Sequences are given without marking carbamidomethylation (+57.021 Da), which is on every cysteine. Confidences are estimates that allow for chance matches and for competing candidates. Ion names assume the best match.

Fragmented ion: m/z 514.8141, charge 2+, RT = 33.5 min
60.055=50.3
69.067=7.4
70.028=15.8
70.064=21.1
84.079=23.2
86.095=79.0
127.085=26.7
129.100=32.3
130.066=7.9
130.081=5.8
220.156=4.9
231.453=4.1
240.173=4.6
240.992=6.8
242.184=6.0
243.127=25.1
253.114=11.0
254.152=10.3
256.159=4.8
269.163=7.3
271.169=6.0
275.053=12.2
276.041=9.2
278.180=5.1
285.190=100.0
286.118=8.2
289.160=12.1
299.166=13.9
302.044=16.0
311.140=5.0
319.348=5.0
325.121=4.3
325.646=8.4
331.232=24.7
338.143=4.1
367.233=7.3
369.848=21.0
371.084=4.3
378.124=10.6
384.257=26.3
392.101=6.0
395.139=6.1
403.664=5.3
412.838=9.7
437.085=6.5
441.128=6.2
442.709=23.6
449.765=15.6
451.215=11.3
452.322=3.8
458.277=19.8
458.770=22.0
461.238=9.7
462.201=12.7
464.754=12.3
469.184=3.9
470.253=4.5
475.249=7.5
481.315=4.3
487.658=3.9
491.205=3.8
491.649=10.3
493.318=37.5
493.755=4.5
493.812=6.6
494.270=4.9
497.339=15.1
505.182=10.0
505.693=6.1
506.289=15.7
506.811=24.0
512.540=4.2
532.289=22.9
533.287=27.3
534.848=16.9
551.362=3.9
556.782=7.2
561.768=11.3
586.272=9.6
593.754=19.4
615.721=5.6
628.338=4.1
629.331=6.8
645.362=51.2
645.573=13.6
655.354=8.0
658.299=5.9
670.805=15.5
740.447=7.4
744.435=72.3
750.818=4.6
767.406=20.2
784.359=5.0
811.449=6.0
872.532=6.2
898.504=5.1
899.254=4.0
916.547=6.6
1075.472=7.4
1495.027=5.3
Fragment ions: 86.10 -> immonium L/I, 240.17 -> b4-H2O++, 285.19 -> b2, 289.16 -> y2, 367.23 -> b3-NH3, 384.26 -> b3, 449.77 -> y8-NH3++, 458.28 -> y8++, 461.24 -> y4, 497.34 -> b4, 506.29 -> p-NH3++, 532.29 -> y5, 551.36 -> b5-NH3, 628.34 -> y6-NH3, 645.36 -> y6, 740.45 -> b7, 744.44 -> y7, 898.50 -> y8-NH3
Putative IDs:
1. IK[Carbamyl]VIAATNR [0.65]
2. [Carbamyl]-IKVIAATNR [0.25]
Measured neutral mass: 1027.614 Da

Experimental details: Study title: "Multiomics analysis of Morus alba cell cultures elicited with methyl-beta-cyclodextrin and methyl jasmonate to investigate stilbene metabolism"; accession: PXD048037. The sample analysed here came from Morus alba. Sample conditions: material: suspension culture cells; extract: total protein, phenol extraction, tryptic digest. Peptides were generated by digestion with trypsin. Acquisition: CID on 6550 iFunnel Q-TOF LC/MS.